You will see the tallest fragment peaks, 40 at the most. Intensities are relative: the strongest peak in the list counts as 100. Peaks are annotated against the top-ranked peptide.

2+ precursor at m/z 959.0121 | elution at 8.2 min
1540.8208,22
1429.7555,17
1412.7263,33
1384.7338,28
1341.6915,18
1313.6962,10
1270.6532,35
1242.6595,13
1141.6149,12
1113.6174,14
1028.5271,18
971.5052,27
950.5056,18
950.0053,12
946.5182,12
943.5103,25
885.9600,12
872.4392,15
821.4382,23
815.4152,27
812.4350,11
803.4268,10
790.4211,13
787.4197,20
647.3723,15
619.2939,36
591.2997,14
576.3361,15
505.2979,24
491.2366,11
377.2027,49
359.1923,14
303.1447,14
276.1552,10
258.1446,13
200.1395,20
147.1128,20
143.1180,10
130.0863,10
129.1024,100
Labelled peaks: 147.1128 is y1; 276.1552 is y2; 377.2027 is y3; 505.2979 is y4; 576.3361 is y5; 647.3723 is y6; 946.5182 is y9; 491.2366 is b4; 619.2939 is b5; 815.4152 is b7; 872.4392 is b8; 971.5052 is b9; 1028.5271 is b10; 1141.6149 is b11; 1270.6532 is b12; 1341.6915 is b13; 1412.7263 is b14; 1540.8208 is b15; 821.4382 is b16 2+; 885.9600 is b17 2+; 129.1024 is y1-H2O; 130.0863 is y1-NH3; 258.1446 is y2-H2O; 359.1923 is y3-H2O; 790.4211 is y16-H2O 2+; 303.1447 is b2-NH3; 812.4350 is b16-H2O 2+; 591.2997 is a5; 787.4197 is a7; 943.5103 is a9; 1113.6174 is a11; 1242.6595 is a12; 1313.6962 is a13; 1384.7338 is a14; 950.0053 is p-H2O 2+; 950.5056 is p-NH3 2+; 200.1395 is int(AK)
Peptide candidates:
* YRGNQPVGVGLEAAKTEK - confident, 99%
Modified residues: none
Molecular formula: C83H137N25O27
Mass error: -1.0 ppm
Matched intensity: 95%
Source protein: Thrombospondin-2 (THBS2, P35442)
Position in protein: 626-643
Protein's organism: Homo sapiens
Order not fixed by the main ion series: Y1-N4, P6-V7

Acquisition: Sample source (organism): Homo sapiens. Proteome profiling of primary human endothelial cells and fibroblasts activated with interleukin 1-beta, fractionated into secreted, cytoplasmic and nuclear proteins, to define cell type-specific inflammatory signatures. This dataset holds the secreted proteins (supernatant) of stimulated dermal fibroblasts, three biological replicates each injected twice. Recorded for this sample: material: cell culture supernatant; extract: secreted protein fraction; treatment: interleukin 1-beta; method: data-dependent LC-MS/MS, Q Exactive, label-free. The digest was prepared with trypsin. The peptide ions were fragmented by HCD.